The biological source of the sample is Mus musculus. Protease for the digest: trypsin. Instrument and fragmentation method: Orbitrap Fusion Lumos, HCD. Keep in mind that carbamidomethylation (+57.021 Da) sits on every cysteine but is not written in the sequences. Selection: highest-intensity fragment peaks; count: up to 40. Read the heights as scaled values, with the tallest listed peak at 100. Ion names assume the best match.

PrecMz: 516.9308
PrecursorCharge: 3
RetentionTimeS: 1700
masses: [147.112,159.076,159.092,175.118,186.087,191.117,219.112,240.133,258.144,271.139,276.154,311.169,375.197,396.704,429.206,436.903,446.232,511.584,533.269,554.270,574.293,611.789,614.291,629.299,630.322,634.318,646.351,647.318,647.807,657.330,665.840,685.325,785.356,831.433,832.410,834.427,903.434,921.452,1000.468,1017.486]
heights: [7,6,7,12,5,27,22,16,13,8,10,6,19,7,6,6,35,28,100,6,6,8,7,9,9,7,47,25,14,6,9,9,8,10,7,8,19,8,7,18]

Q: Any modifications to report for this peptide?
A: Yes: a diglycine remnant of ubiquitin on K4.

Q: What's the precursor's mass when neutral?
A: With 1.00728 as the proton mass, (m/z − 1.00728) × 3 = 1547.771 Da.

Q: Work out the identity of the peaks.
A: 159.08 internal SA, 175.12 y1, 186.09 internal GQ, 191.12 a2, 219.11 b2, 375.20 y3, 429.21 y4-NH3, 446.23 y4, 533.27 y5, 630.32 y11^2+, 646.35 y6, 657.33 y12-NH3^2+, 665.84 y12^2+, 831.43 y8, 903.43 b8, 1000.47 y10-NH3, 1017.49 y10

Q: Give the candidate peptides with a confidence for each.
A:
1. FAAK(+114.04)GEGQLSAAER (99%)

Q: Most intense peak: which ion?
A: Ion: y5. m/z: 533.269. Corresponds to the last 5 residues (SAAER), charge 1+.

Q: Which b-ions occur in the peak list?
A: b2 and b8.

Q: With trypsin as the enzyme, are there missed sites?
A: No missed sites.

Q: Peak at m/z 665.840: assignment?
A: Ion: y12^2+. m/z: 665.840. Corresponds to the last 12 residues (AKGEGQLSAAER), charge 2+.